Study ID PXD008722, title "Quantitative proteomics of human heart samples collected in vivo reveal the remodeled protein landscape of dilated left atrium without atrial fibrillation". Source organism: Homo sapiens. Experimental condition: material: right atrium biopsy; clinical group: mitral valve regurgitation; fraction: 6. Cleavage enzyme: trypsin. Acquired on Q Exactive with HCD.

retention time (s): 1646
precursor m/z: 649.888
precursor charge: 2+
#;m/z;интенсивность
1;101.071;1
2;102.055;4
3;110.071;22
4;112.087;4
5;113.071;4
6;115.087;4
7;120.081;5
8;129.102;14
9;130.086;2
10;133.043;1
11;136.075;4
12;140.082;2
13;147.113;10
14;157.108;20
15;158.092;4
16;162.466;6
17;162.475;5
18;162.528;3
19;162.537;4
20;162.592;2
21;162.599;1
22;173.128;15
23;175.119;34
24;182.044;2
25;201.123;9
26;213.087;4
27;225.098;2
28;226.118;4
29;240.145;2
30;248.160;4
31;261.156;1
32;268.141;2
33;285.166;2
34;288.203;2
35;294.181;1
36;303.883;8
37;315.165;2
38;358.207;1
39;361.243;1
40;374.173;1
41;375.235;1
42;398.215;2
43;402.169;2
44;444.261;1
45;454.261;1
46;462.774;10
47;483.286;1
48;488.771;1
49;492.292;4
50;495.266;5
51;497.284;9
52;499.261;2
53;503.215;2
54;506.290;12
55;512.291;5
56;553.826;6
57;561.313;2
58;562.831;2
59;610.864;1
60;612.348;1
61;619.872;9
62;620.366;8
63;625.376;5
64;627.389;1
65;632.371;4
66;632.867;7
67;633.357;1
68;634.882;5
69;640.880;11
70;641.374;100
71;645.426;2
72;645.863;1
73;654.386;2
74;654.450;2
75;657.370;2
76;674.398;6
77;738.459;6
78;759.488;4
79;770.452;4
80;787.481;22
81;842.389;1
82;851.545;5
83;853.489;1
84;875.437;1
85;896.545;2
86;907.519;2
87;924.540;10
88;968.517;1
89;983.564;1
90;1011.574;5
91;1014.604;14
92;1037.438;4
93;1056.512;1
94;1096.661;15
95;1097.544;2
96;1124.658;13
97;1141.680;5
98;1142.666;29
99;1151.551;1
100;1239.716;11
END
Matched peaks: 175.119 is y1+, 288.203 is y2+, 375.235 is y3+, 512.291 is y4+, 625.376 is y5+, 738.459 is y6+, 851.545 is y7+, 1014.604 is y8+, 1142.666 is y9+, 285.166 is b2+, 561.313 is b4+, 674.398 is b5+, 787.481 is b6+, 924.540 is b7+, 462.774 is b7++, 1011.574 is b8+, 506.290 is b8++, 1124.658 is b9+, 562.831 is b9++, 157.108 is y1-H2O+, 158.092 is y1-NH3+, 358.207 is y3-NH3+, 495.266 is y4-NH3+, 268.141 is b2-NH3+, 657.370 is b5-NH3+, 770.452 is b6-NH3+, 907.519 is b7-NH3+, 454.261 is b7-NH3++, 497.284 is b8-H2O++, 553.826 is b9-H2O++, 759.488 is a6+, 896.545 is a7+, 1096.661 is a9+, 640.880 is parent-H2O++, 641.374 is parent-NH3++, 173.128 is int(SL-CO), 201.123 is int(SL), 225.098 is int(HS), 101.071 is imm. Q, 110.071 is imm. H, 112.087 is imm. R-NH3, 136.075 is imm. Y
Candidate peptides:
1) RQYLLLHSLR [0.99]
Modified residues: none
Intensity explained: 69%
Bonds covered: 9 of 9
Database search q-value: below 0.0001
Source protein: Cullin-associated NEDD8-dissociated protein 2 (CAND2, O75155)
Position in protein: 910-919
Species: Homo sapiens
Neutral mass: 1297.761 Da
Order taken from the database: none